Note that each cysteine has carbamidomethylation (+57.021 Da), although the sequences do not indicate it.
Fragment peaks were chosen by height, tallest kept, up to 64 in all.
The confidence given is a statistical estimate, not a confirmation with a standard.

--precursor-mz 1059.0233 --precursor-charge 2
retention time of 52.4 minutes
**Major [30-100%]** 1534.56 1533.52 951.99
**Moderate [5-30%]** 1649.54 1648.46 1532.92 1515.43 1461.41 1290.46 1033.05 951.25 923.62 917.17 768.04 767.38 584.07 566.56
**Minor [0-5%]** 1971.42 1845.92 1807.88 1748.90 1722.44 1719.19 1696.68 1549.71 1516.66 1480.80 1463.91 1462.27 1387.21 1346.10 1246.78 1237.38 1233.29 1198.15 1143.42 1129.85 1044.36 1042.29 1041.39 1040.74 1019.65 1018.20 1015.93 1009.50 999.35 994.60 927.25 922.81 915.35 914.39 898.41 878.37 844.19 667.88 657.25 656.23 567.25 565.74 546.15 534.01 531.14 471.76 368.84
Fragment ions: 656.23 y5; 1533.52 y13; 767.38 y13++; 1648.46 y14; 922.81 y16++; 951.25 y17++; 584.07 b6; 1233.29 b12; 1461.41 b14; 1515.43 y13-H2O; 1044.36 b10-H2O; 1462.27 b14 isotope; 1534.56 y13 isotope; 1649.54 y14 isotope
Top hit: SQGPVDPFSFGNLDSFFKK 99%
Monoisotopic mass: 2116.0266 Da | Error: +2.6 ppm | Matched intensity: 55% | Cleavages seen: 6 of 18 | Protein's organism: Trichococcus patagoniensis | Precursor neutral mass: 2116.032 Da | Order not fixed by the main ion series: S1-Q2, P4-V5, P7-N12, L13-D14, S15-K19

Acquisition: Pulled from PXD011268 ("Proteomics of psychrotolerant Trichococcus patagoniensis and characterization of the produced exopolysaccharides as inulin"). organism=Trichococcus patagoniensis. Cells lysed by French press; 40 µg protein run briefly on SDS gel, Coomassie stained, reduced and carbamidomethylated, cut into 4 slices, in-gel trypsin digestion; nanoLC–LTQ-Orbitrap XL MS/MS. Experimental condition: strain: DSM 18806T; material: cells; treatment: growth at 30 °C; extract: French press lysate, in-gel tryptic digest; fraction: gel slice a. The enzyme used for digestion was trypsin. The technique used to fragment the peptides was CID. Expect fragment mass errors of up to 0.5 m/z.